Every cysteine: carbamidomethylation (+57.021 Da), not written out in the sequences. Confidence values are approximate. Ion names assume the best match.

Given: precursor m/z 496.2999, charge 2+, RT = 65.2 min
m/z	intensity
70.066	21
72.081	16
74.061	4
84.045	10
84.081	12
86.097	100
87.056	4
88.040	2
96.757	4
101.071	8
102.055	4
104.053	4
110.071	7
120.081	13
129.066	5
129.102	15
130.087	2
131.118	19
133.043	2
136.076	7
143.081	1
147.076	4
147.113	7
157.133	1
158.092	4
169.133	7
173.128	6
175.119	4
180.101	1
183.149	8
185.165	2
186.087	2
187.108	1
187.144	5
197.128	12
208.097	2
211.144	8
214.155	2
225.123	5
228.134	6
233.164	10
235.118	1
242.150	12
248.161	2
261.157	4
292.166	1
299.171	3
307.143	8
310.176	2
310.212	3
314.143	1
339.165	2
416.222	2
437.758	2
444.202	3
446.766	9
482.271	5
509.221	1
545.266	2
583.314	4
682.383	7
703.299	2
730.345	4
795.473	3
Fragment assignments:
  147.11 y1
  248.16 y2
  482.27 y4
  583.31 y5
  292.17 y5^2
  682.38 y6
  795.47 y7
  446.77 y8^2
  197.13 b2
  310.21 b3
  129.10 y1-H2O
  130.09 y1-NH3
  437.76 y8-H2O^2
  169.13 a2
  183.15 internal-PL-CO
  211.14 internal-PL
  235.12 internal-PH
  70.07 immonium P
  72.08 immonium V
  74.06 immonium T
  84.08 immonium K-NH3
  86.10 immonium L/I
  110.07 immonium H
Likeliest peptide: VPLVTPHTK (almost certain, 99%)
Molecular formula: C46H78N12O12
Calculated monoisotopic mass: 990.5862 Da
Precursor error: -1.0 ppm
Backbone bonds with an ion: 7 of 8
Neutral mass: 990.585 Da
Residues whose order the peaks leave open: P6-H7

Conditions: Origin (species): Trichoplax sp. H2. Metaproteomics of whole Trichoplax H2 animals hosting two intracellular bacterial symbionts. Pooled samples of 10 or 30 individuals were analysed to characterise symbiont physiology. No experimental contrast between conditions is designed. Conditions of this sample: material: whole animals. Digested with trypsin. Fragment spectra were generated by HCD and measured on Q Exactive.